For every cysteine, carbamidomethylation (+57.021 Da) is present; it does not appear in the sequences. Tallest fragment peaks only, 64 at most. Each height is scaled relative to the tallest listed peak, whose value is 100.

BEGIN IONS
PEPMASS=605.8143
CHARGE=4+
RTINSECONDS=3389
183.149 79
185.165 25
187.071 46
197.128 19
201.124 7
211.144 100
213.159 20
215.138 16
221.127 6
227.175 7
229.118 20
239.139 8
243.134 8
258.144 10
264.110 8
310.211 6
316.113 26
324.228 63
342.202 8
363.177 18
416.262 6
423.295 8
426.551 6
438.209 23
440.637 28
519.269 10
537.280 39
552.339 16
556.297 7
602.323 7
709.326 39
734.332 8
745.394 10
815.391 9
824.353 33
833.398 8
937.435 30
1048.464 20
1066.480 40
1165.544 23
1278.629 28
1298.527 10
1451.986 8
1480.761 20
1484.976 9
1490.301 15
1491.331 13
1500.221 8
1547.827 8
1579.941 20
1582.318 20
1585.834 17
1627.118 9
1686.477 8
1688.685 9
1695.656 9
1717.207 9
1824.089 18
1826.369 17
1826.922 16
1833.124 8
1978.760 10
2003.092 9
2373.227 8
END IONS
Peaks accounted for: 187.07 [b2] | 258.14 [int(TGV)] | 310.21 [int(VPI)] | 316.11 [b3] | 324.23 [int(PIL)] | 342.20 [int(LVE)] | 423.30 [int(VPIL)] | 438.21 [y4] | 537.28 [y5] | 552.34 [int(PILVE)] | 709.33 [y7] | 734.33 [b7] | 745.39 [y21(3+)] | 815.39 [b8-H2O] | 824.35 [y8] | 833.40 [b8] | 937.44 [y9] | 1048.46 [y10-H2O] | 1066.48 [y10] | 1165.54 [y11] | 1278.63 [y12]
Proposed peptides:
#1 GEELFTGVVPILVELDGDVN[Ammonia-loss]GHK, 0.70

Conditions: The sample material stems from Homo sapiens. Sample conditions: strain: Flp-In T-REx HEK293; material: cell lysate; genotype: stable expression of EGFP-CALCOCO1; treatment: bait: EGFP-CALCOCO1; extract: GFP immunoprecipitate. Digestion enzyme: trypsin. MS/MS on Q Exactive, fragmentation by HCD.